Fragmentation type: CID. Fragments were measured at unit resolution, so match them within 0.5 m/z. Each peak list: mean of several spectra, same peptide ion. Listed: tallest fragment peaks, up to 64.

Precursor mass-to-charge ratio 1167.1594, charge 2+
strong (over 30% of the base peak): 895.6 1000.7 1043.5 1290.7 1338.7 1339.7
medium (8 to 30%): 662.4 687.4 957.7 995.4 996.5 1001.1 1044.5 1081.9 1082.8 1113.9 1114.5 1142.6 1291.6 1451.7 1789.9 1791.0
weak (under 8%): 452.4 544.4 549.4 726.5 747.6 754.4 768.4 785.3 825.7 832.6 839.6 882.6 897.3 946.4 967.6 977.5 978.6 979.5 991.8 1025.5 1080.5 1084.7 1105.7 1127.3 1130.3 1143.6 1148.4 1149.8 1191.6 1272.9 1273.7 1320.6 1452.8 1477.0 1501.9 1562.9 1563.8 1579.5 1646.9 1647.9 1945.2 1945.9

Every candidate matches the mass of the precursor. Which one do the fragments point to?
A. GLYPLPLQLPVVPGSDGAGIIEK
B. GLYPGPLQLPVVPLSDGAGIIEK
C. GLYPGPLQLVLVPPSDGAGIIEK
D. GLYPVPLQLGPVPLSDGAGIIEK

Select A (GLYPLPLQLPVVPGSDGAGIIEK). Match counts for b and y ions: 20 for A, 6 for B, 6 for C and 5 for D.

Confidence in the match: 0.99
Assigned peaks: 544.4 is b5, 687.4 is y7, 754.4 is b7, 785.3 is y8-NH3, 882.6 is b8, 895.6 is y18^2, 946.4 is y10, 967.6 is a9, 977.5 is b9-H2O, 978.6 is b9-NH3, 979.5 is b9-NH3 isotope, 995.4 is b9, 996.5 is b9 isotope, 1000.7 is y20^2, 1025.5 is y11-H2O, 1043.5 is y11, 1044.5 is y11 isotope, 1081.9 is y21^2, 1142.6 is y12, 1143.6 is y12 isotope, 1191.6 is b11, 1273.7 is b12-NH3, 1290.7 is b12, 1291.6 is b12 isotope, 1320.6 is y14-H2O, 1338.7 is y14, 1339.7 is y14 isotope, 1451.7 is y15, 1452.8 is y15 isotope, 1562.9 is y16-NH3, 1563.8 is y16-NH3 isotope, 1646.9 is b16, 1647.9 is b16 isotope, 1789.9 is y18, 1791.0 is y18 isotope